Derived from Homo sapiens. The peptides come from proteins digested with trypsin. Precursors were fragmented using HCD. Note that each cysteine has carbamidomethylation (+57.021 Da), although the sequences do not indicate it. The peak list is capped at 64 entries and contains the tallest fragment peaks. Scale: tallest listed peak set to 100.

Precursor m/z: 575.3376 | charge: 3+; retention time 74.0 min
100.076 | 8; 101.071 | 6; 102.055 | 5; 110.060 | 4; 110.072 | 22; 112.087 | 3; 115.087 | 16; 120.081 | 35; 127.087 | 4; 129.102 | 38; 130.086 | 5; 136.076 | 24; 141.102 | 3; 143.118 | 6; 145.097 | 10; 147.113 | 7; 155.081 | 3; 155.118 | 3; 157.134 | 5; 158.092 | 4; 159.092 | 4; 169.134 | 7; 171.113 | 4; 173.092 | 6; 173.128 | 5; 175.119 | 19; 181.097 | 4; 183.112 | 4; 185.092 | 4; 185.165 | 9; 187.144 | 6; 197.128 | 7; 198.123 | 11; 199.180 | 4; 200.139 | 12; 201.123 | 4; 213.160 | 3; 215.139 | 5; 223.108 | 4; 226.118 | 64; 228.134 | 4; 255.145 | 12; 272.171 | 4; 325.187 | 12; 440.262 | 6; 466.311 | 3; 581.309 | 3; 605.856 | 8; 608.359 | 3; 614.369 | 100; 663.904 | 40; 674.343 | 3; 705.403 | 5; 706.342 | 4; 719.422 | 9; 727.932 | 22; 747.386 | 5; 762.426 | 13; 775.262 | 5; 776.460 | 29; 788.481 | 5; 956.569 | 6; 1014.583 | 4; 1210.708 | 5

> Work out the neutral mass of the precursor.
That works out to 1722.991 Da: (m/z − 1.00728) × 3.

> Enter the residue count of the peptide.
It has 17 residues.

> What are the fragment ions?
101.071 = imm. Q; 112.087 = imm. R-NH3; 145.097 = a2; 155.081 = b2-H2O; 158.092 = y1-NH3; 169.134 = int(VP-CO); 173.092 = b2; 175.119 = y1; 185.165 = int(VL-CO); 197.128 = int(VP); 198.123 = int(PQ-CO); 200.139 = int(QV-CO); 213.160 = int(VL); 226.118 = int(PQ); 228.134 = int(QV); 255.145 = y2-NH3; 272.171 = y2; 325.187 = int(PQV); 440.262 = y4; 466.311 = int(PVLR); 605.856 = y12-NH3 2+; 614.369 = y12 2+; 663.904 = y13 2+; 705.403 = y7; 719.422 = y14-NH3 2+; 727.932 = y14 2+; 762.426 = y8; 776.460 = y15 2+; 1014.583 = y10-NH3; 1210.708 = y12-NH3

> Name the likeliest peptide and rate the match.
1) ATPQVPVLRGPPAPAPR (high)

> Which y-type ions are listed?
y1, y2, y4, y7, y8, y12, y13, y14 and y15.

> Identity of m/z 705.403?
Peak at m/z 705.403, assigned y7: the last 7 residues (PPAPAPR), charge 1+.